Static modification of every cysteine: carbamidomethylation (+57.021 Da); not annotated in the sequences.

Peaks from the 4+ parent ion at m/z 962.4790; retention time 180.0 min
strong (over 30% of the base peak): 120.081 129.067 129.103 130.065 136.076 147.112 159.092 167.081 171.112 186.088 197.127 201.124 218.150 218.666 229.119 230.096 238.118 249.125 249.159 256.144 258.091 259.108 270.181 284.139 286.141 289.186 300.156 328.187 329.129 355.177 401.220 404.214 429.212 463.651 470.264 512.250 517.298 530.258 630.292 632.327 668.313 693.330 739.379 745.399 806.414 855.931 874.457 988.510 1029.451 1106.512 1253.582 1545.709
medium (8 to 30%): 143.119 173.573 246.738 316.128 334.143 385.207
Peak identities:
- 147.112: y1+ +K
- 218.150: y2+ +A
- 289.186: y3+ +A
- 404.214: y4+ +D
- 517.298: y5+ +L
- 632.327: y6+ +D
- 745.399: y7+ +L
- 874.457: y8+ +E
- 988.510: y9+ +N
- 1545.709: y14+
- 334.143: b3+ +EFG
- 129.103: y1-H2O+
- 201.124: y2-NH3+
- 259.108: b2-H2O+
- 316.128: b3-H2O+
- 429.212: b4-H2O+
- 530.258: b5-H2O+
- 693.330: b6-H2O+
- 806.414: b7-H2O+
- 249.125: a2+
- 270.181: int. VAV
- 286.141: int. AVD
- 300.156: int. LEG
- 328.187: int. VDI
- 329.129: int. PCA
- 355.177: int. PWA
- 385.207: int. VAVD
- 120.081: immonium F
- 136.076: immonium Y
- 159.092: immonium W
Leading candidate: EFGLTYLEGQQPWAVAVDIALPCATQNELDLDAAK 0.90
Mass error: +1.2 ppm
Share of listed intensity explained: 54%
From protein: Glutamate dehydrogenase (gdhA, B4F018)
Position in protein: 298-332
Organism: Proteus mirabilis
Residues whose order the peaks leave open: E1-G3, L4-L21, P22-Q26

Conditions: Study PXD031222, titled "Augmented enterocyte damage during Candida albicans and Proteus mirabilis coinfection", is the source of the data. Organisms in this study: Candida albicans and Proteus mirabilis HI4320. Recorded for this sample: strain: HI4320; medium: KBM cell culture medium; treatment: none (unconditioned medium); time: 5 h. The proteins had been digested by trypsin. Source instrument: Q Exactive HF.